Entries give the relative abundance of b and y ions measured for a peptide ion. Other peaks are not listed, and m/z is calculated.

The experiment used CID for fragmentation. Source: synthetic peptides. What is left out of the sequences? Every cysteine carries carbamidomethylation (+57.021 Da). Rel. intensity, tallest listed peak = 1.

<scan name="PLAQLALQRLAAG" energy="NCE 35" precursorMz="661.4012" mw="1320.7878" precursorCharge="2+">
<mz_values>211.14 282.18 410.24 487.30 496.31 523.32 552.85 588.37 594.36 615.36 623.89 707.45 728.44 799.48 835.50 912.56 991.60 1040.62 1104.69 1111.66 1175.73</mz_values>
<intensity_values>0.020 0.040 0.070 0.110 0.220 0.100 0.420 1.000 0.090 0.160 0.610 0.060 0.150 0.190 0.060 0.090 0.060 0.040 0.040 0.070 0.010</intensity_values>
<label>"b2" "b3" "b4" "y5" "b9++" "b5" "b10++" "b11++" "b6" "y6" "b12++" "b7" "y7" "y8" "b8" "y9" "b9" "y10" "b10" "y11" "b11"</label>
</scan>

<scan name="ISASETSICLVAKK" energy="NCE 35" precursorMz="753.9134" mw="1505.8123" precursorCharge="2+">
<mz_values>275.21 346.24 359.19 445.31 459.78 488.24 510.30 558.40 574.82 589.28 618.34 653.86 676.31 680.86 697.37 718.43 789.40 831.51 918.54 949.43 1019.59 1062.51 1148.63 1161.58 1232.62 1235.67 1306.70 1360.71 1393.74</mz_values>
<intensity_values>0.062 0.219 0.021 0.146 0.021 0.042 0.073 0.115 0.073 0.042 0.521 0.885 0.042 0.031 1.000 0.521 0.031 0.312 0.604 0.031 0.854 0.042 0.271 0.052 0.042 0.219 0.125 0.052 0.042</intensity_values>
<label>"y2" "y3" "b4" "y4" "y8++" "b5" "y9++" "y5" "y10++" "b6" "y11++" "y12++" "b7" "b13++" "y13++" "y6" "b8" "y7" "y8" "b9" "y9" "b10" "y10" "b11" "b12" "y11" "y12" "b13" "y13"</label>
</scan>

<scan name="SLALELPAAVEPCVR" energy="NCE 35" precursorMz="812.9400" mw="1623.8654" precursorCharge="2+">
<mz_values>272.16 274.19 385.24 434.22 451.23 499.76 514.29 531.27 556.30 620.82 627.37 660.31 677.36 712.88 724.42 759.38 769.42 795.46 830.42 866.50 901.46 965.57 998.51 1094.61 1111.59 1240.64 1351.69 1450.76</mz_values>
<intensity_values>0.010 0.010 0.020 0.010 0.010 0.020 0.070 0.300 0.030 0.020 0.240 0.280 0.100 0.050 0.020 0.250 0.100 0.220 0.060 0.100 0.040 0.180 1.000 0.190 0.160 0.090 0.020 0.030</intensity_values>
<label>"b3" "y2" "b4" "y3" "y8++" "y9++" "b5" "y4" "y10++" "y11++" "b6" "y5" "y12++" "y13++" "b7" "y6" "y14++" "b8" "y7" "b9" "y8" "b10" "y9" "b11" "y10" "y11" "b13" "b14"</label>
</scan>

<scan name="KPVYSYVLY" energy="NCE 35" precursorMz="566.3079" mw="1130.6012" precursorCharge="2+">
<mz_values>182.08 295.17 325.22 394.23 419.23 475.77 488.29 557.30 575.32 644.33 738.38 807.39 837.45 950.53</mz_values>
<intensity_values>0.300 0.330 0.030 0.020 0.090 0.310 0.060 0.120 0.020 0.020 0.070 0.020 0.740 1.000</intensity_values>
<label>"y1" "y2" "b3" "y3" "b7++" "b8++" "b4" "y4" "b5" "y5" "b6" "y6" "b7" "b8"</label>
</scan>